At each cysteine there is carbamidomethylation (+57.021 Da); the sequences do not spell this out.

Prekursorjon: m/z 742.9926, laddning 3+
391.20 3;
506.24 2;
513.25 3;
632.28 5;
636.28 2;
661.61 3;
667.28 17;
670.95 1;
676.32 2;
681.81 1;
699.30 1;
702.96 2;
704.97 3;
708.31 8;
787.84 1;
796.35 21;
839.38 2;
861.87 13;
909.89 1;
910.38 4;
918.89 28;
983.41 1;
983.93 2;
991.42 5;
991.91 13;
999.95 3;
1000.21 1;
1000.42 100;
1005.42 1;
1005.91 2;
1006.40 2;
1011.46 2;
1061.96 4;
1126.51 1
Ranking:
* NIYNMNN(deam)VHDTAYYHNSR, about even
* NIYNMN(deam)NVHDTAYYHNSR, less likely
Protein: Merozoite surface protein MSA180 (PF3D7_1014100, Q8IJQ4); Residues: 703-720; Taxon: Plasmodium falciparum
Assigned peaks, taking the likeliest candidate:
391.20 3 (b3);
506.24 2 (y8(2+));
513.25 3 (y4);
632.28 5 (y10(2+));
636.28 2 (b5);
661.61 3 (?);
667.28 17 (y16(3+));
670.95 1 (?);
676.32 2 (y5);
681.81 1 (y11(2+));
699.30 1 (?);
702.96 2 (?);
704.97 3 (y17(3+));
708.31 8 (?);
787.84 1 (y13-NH3(2+));
796.35 21 (y13(2+));
839.38 2 (y6);
861.87 13 (y14(2+));
909.89 1 (y15-H2O(2+));
910.38 4 (y15-NH3(2+));
918.89 28 (y15(2+));
983.41 1 (b16(2+));
983.93 2 (?);
991.42 5 (y16-H2O(2+));
991.91 13 (y16-NH3(2+));
999.95 3 (?);
1000.21 1 (?);
1000.42 100 (y16(2+));
1005.42 1 (?);
1005.91 2 (?);
1006.40 2 (?);
1011.46 2 (y8);
1061.96 4 (?);
1126.51 1 (y9)

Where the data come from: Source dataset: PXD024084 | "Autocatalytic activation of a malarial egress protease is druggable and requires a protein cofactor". Sample species: Plasmodium falciparum 3D7. Experimental condition: material: schizonts (in human erythrocytes); extract: anti-HA immunoprecipitate, SDS-PAGE gel band; fraction: gel band J. Peptides were produced with trypsin as the protease. How were the spectra acquired? On Orbitrap Fusion Lumos, using CID.